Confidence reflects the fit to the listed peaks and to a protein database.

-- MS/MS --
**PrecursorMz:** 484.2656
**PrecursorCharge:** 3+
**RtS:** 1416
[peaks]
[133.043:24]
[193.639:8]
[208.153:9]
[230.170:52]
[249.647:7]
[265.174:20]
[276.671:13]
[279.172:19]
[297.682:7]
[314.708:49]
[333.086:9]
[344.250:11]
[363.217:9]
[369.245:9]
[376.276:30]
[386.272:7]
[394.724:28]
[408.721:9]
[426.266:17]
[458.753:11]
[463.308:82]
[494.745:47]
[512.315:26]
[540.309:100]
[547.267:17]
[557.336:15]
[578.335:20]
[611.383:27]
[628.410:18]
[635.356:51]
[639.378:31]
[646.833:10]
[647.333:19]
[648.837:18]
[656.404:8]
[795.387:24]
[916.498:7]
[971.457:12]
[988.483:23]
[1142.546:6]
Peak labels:
| m/z | ion |
|---|---|
| 540.31 | b(3)-NH3 |
| 463.31 | y(2) |
| 230.17 | tag ion |
| 635.36 | y(4) |
| 494.75 | b(7)++ |
| 639.38 | b(4)-NH3 |
| 376.28 | y(1) |
| 795.39 | y(5) |
| 133.04 | immonium C(cam) |
| 988.48 | b(7) |
| 578.34 | y(3) |
| 279.17 | b(3)++ |
| 628.41 | a(4) |
| 426.27 | b(2)-NH3 |
| 557.34 | b(3) |
| 971.46 | b(7)-NH3 |
| 333.09 | int C[Carbamidomethyl]GD |
| 408.72 | b(5)++ |
| 193.64 | b(1)++ |
| 656.40 | b(4) |
| 386.27 | b(1) |
Candidate: [TMT6plex]-RGNVC[Carbamidomethyl]GDSK[TMT6plex]
Assignment confidence: 0.99
Chemical formula: C53[13C]8H105N17[15N]2O19S; Monoisotopic mass: 1449.7764 Da; Precursor error: -1.0 ppm; Explained intensity: 67%; Species: Mus musculus; Observed mass: 1449.775 Da; Order not fixed by the main ion series: G2-N3

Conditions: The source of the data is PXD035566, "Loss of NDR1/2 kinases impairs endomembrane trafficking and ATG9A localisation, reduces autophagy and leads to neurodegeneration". organism=Mus musculus. Recorded for this sample: strain: C57BL/6J background; material: hippocampus; time: postnatal day 20; extract: total proteome (phospho-enrichment flow-through), high-pH reversed-phase fraction; tmt mix: 5 control and 5 Ndr1/2 double knockout hippocampi; fraction: high-pH fraction 4. Digestion: trypsin. Instrument used: Orbitrap Eclipse. Fragmentation used: HCD.